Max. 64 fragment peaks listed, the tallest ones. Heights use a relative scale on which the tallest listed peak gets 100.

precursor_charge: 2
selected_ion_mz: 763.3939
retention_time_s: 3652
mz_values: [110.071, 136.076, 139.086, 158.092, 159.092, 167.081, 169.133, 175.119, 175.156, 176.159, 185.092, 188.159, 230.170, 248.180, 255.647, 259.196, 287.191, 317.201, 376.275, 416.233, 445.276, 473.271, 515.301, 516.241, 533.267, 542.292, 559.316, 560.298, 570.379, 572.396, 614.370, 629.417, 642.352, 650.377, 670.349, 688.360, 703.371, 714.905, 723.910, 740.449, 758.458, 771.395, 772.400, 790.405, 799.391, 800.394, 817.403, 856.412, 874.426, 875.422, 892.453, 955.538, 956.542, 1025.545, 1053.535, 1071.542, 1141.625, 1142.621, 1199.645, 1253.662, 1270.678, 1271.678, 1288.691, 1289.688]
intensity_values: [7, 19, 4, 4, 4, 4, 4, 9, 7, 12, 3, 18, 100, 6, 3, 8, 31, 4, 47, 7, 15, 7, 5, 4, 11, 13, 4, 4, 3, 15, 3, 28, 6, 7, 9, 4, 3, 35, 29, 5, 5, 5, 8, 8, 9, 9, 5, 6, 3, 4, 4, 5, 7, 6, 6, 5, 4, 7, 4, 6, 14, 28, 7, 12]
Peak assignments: 376.275 = y1 +K[TMT6plex]; 572.396 = y3 +PV; 629.417 = y4 +G; 758.458 = y5 +E; 287.191 = b1 +[TMT6plex]-G; 473.271 = b2 +W; 740.449 = y5-H2O; 955.538 = y7-H3PO4; 1141.625 = y8-H3PO4; 542.292 = b3-H3PO4; 670.349 = b4-H3PO4; 799.391 = b5-H3PO4; 856.412 = b6-H3PO4; 259.196 = a1; 445.276 = a2; 159.092 = Imm-W; 230.170 = intact tag
Sequence: [TMT6plex]-GWS[Phospho]QEGPVK[TMT6plex] (confidence 99%)
Modifications: a TMT 6/10/11-plex tag on the N-terminus, phosphorylation on S3 and a TMT 6/10/11-plex tag on K9 | Error: -0.7 ppm | Intensity explained: 45% | Backbone bonds with an ion: 6 of 8 | Source protein: 182 kDa tankyrase-1-binding protein (TNKS1BP1, Q9C0C2) | Protein positions: 219-227 | Observed mass: 1524.773 Da

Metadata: The origin of the sample is Homo sapiens. Sample details: strain: KKU-100; material: biliary tract cancer cells; extract: IMAC phosphopeptide enrichment. Protease used: trypsin. Spectrometer: Q Exactive.